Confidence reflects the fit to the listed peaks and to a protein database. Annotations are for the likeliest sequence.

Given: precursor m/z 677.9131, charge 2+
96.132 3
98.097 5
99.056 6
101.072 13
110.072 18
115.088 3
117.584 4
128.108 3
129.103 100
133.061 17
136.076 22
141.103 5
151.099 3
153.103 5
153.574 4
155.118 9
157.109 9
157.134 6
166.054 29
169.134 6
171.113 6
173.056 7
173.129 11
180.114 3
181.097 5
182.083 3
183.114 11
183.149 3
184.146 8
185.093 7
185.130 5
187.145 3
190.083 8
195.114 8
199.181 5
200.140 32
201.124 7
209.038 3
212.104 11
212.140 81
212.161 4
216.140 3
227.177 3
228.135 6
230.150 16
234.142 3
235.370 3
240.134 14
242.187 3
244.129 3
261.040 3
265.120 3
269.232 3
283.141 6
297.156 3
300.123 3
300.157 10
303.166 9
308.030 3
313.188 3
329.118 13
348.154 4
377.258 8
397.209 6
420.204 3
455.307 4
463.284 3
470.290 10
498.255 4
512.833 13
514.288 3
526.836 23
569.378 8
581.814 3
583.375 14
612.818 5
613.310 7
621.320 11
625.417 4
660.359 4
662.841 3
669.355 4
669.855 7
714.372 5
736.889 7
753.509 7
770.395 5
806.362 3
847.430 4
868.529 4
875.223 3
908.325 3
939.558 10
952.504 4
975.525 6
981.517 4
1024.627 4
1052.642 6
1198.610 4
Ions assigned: [(133.06, "y1+ +N"), (190.08, "y2+ +G"), (303.17, "y3+ +L"), (455.31, "b4+"), (625.42, "b6+ +VA"), (753.51, "b7+ +K"), (377.26, "b7++"), (868.53, "b8+ +D"), (939.56, "b9+ +A"), (470.29, "b9++"), (1052.64, "b10+ +I"), (526.84, "b10++"), (583.38, "b11++ +L"), (173.06, "y2-NH3+")]
Candidate sequences:
* RVAKVAKDAILGN, 0.99
Formula: C59H107N19O17 | Calculated mass: 1353.8092 Da | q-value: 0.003 | Organism: Nitrospira moscoviensis | Peptide ends: one end was not made by the enzyme

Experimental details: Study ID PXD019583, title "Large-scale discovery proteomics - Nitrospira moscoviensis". The sample comes from Nitrospira moscoviensis. Experimental condition: strain: M-1; genome: NZ_CP011801.1; material: cells; medium: NOB mineral salts medium with nitrite; setting: membrane bioreactor, steady state; extract: membrane protein fraction (DDM solubilised). Digestion: chymotrypsin. The mass spectrometer used for acquisition was Q Exactive.